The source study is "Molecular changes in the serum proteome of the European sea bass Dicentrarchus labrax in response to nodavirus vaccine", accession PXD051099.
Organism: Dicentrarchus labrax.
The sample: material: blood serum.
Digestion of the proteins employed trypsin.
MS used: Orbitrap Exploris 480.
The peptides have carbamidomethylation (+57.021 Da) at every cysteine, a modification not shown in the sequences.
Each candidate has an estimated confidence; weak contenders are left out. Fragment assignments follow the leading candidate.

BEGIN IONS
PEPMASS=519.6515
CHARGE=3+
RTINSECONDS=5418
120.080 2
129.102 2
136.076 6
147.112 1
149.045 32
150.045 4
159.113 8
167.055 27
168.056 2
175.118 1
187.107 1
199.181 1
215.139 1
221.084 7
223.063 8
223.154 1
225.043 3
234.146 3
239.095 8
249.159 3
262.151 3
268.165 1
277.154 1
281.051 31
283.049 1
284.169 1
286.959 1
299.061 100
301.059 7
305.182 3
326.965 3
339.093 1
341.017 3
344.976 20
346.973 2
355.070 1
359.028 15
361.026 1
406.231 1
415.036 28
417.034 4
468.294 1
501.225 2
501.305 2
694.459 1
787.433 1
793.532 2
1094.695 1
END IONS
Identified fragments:
ion	m/z
y1	147.112
y2	284.169
y4	468.294
y6	694.459
y7	793.532
y10	1094.695
b2	187.107
y1-H2O	129.102
a2	159.113
immonium Y	136.076
Top hit: SVYLTSIVLIALHK
P(correct): 90%
Alternatives: none found
PTMs: none | Formula: C74H125N17O19 | Calculated mass: 1555.9338 Da | Error: -0.7 ppm | Matched intensity: 7% | Cleavages seen: 7 of 13 | Precursor neutral mass: 1555.933 Da